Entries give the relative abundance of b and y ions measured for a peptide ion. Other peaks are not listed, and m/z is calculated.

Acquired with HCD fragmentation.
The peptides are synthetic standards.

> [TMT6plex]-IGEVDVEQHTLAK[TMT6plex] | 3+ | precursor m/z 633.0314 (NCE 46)
343.254 (rel. 23) (b1)
376.276 (rel. 39) (y1)
400.276 (rel. 13) (b2)
447.313 (rel. 46) (y2)
529.318 (rel. 54) (b3)
560.397 (rel. 26) (y3)
628.387 (rel. 15) (b4)
661.445 (rel. 21) (y4)
743.414 (rel. 100) (b5)
798.503 (rel. 3) (y5)
842.482 (rel. 13) (b6)
971.525 (rel. 11) (b7)
1099.583 (rel. 3) (b8)

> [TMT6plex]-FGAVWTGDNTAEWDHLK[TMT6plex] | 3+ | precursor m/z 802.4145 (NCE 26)
313.713 (rel. 95) (y3 2+)
371.226 (rel. 27) (y4 2+)
376.276 (rel. 100) (y1)
377.239 (rel. 14) (b1)
434.260 (rel. 4) (b2)
464.266 (rel. 64) (y5 2+)
489.360 (rel. 75) (y2)
505.297 (rel. 20) (b3)
528.787 (rel. 36) (y6 2+)
564.306 (rel. 26) (y7 2+)
604.366 (rel. 61) (b4)
614.830 (rel. 20) (y8 2+)
626.419 (rel. 69) (y3)
671.851 (rel. 72) (y9 2+)
729.365 (rel. 7) (y10 2+)
741.446 (rel. 71) (y4)
757.875 (rel. 19) (y11 2+)
790.445 (rel. 51) (b5)
808.399 (rel. 19) (y12 2+)
891.493 (rel. 26) (b6)
901.439 (rel. 26) (y13 2+)
927.525 (rel. 53) (y5)
948.514 (rel. 9) (b7)
950.973 (rel. 10) (y14 2+)
958.942 (rel. 56) (b15 2+)
986.492 (rel. 5) (y15 2+)
1015.003 (rel. 18) (y16 2+)
1015.484 (rel. 57) (b16 2+)
1056.568 (rel. 34) (y6)
1063.541 (rel. 44) (b8)
1127.605 (rel. 19) (y7)
1177.584 (rel. 14) (b9)
1228.652 (rel. 5) (y8)
1278.632 (rel. 12) (b10)
1342.695 (rel. 3) (y9)
1349.669 (rel. 14) (b11)
1478.711 (rel. 30) (b12)
1514.744 (rel. 4) (y11)
1615.791 (rel. 2) (y12)
1664.791 (rel. 4) (b13)
1779.818 (rel. 13) (b14)

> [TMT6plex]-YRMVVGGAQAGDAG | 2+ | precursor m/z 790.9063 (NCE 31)
147.076 (rel. 3) (y2)
319.125 (rel. 1) (y4)
390.162 (rel. 2) (y5)
496.781 (rel. 2) (b7 2+)
518.221 (rel. 1) (y6)
532.300 (rel. 3) (b8 2+)
549.335 (rel. 1) (b2)
596.329 (rel. 27) (b9 2+)
631.847 (rel. 18) (b10 2+)
660.358 (rel. 11) (b11 2+)
717.872 (rel. 100) (b12 2+)
753.390 (rel. 19) (b13 2+)
779.444 (rel. 3) (b4)
878.512 (rel. 4) (b5)
935.533 (rel. 1) (b6)
992.555 (rel. 2) (b7)
1063.592 (rel. 5) (b8)
1191.651 (rel. 6) (b9)
1262.688 (rel. 2) (b10)
1319.709 (rel. 2) (b11)

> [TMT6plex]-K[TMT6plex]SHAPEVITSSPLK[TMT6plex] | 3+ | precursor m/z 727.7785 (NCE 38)
293.710 (rel. 7) (y3 2+)
294.218 (rel. 3) (b1 2+)
337.226 (rel. 2) (y4 2+)
337.734 (rel. 4) (b2 2+)
376.276 (rel. 42) (y1)
406.263 (rel. 57) (b3 2+)
441.782 (rel. 57) (b4 2+)
489.360 (rel. 11) (y2)
490.308 (rel. 6) (b5 2+)
554.829 (rel. 100) (b6 2+)
586.413 (rel. 70) (y3)
587.428 (rel. 25) (b1)
604.364 (rel. 57) (b7 2+)
660.906 (rel. 20) (b8 2+)
673.445 (rel. 23) (y4)
674.460 (rel. 11) (b2)
711.429 (rel. 3) (b9 2+)
754.945 (rel. 2) (b10 2+)
760.477 (rel. 25) (y5)
811.519 (rel. 15) (b3)
861.524 (rel. 31) (y6)
882.556 (rel. 16) (b4)
974.608 (rel. 11) (y7)
1073.677 (rel. 3) (y8)
1108.651 (rel. 3) (b6)
1202.719 (rel. 1) (y9)
1207.720 (rel. 1) (b7)
1299.772 (rel. 7) (y10)

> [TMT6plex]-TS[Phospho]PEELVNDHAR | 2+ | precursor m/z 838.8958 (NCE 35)
175.119 (rel. 31) (y1)
246.156 (rel. 7) (y2)
331.218 (rel. 19) (b1)
383.215 (rel. 100) (y3)
498.216 (rel. 12) (b2)
595.269 (rel. 6) (b3)
612.285 (rel. 5) (y5)
711.353 (rel. 8) (y6)
724.312 (rel. 3) (b4)
824.437 (rel. 13) (y7)
853.354 (rel. 4) (b5)
953.480 (rel. 8) (y8)
966.438 (rel. 2) (b6)
1065.507 (rel. 2) (b7)
1082.522 (rel. 2) (y9)
1179.575 (rel. 51) (y10)
1294.577 (rel. 3) (b9)

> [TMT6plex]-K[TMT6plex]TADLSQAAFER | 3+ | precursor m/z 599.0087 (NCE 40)
175.119 (rel. 48) (y1)
226.119 (rel. 3) (y3 2+)
294.218 (rel. 6) (b1 2+)
304.162 (rel. 4) (y2)
344.742 (rel. 8) (b2 2+)
380.260 (rel. 6) (b3 2+)
437.774 (rel. 100) (b4 2+)
451.230 (rel. 5) (y3)
494.316 (rel. 16) (b5 2+)
522.267 (rel. 10) (y4)
537.832 (rel. 21) (b6 2+)
593.304 (rel. 12) (y5)
601.861 (rel. 42) (b7 2+)
637.379 (rel. 32) (b8 2+)
672.898 (rel. 12) (b9 2+)
721.363 (rel. 7) (y6)
746.432 (rel. 1) (b10 2+)
759.513 (rel. 1) (b3)
808.395 (rel. 18) (y7)
810.953 (rel. 6) (b11 2+)
874.540 (rel. 9) (b4)
921.479 (rel. 36) (y8)
987.624 (rel. 2) (b5)
1036.506 (rel. 8) (y9)
1074.656 (rel. 4) (b6)
1107.543 (rel. 7) (y10)
1202.714 (rel. 1) (b7)
1208.591 (rel. 12) (y11)

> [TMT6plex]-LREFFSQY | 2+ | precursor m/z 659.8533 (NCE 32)
182.081 (rel. 22) (y1)
310.140 (rel. 6) (y2)
343.254 (rel. 5) (b1)
388.237 (rel. 6) (b4 2+)
397.172 (rel. 5) (y3)
461.771 (rel. 13) (b5 2+)
499.355 (rel. 4) (b2)
505.287 (rel. 31) (b6 2+)
569.316 (rel. 100) (b7 2+)
775.466 (rel. 5) (b4)
922.535 (rel. 16) (b5)
976.452 (rel. 6) (y7)
1009.567 (rel. 24) (b6)
1137.625 (rel. 12) (b7)

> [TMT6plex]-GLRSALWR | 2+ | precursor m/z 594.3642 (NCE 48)
175.119 (rel. 100) (y1)
287.192 (rel. 43) (b1)
322.208 (rel. 5) (b4 2+)
357.727 (rel. 3) (b5 2+)
361.198 (rel. 9) (y2)
400.276 (rel. 35) (b2)
474.282 (rel. 3) (y3)
545.319 (rel. 5) (y4)
556.377 (rel. 4) (b3)
632.352 (rel. 9) (y5)
643.409 (rel. 6) (b4)
714.446 (rel. 4) (b5)
827.530 (rel. 3) (b6)

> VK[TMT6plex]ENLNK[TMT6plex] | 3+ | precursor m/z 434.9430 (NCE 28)
229.170 (rel. 3) (b2 2+)
293.692 (rel. 4) (b3 2+)
302.205 (rel. 5) (y3 2+)
350.713 (rel. 16) (b4 2+)
376.276 (rel. 48) (y1)
407.255 (rel. 13) (b5 2+)
457.334 (rel. 29) (b2)
490.319 (rel. 100) (y2)
586.376 (rel. 19) (b3)
602.377 (rel. 8) (y6 2+)
603.403 (rel. 21) (y3)
700.419 (rel. 20) (b4)
717.446 (rel. 3) (y4)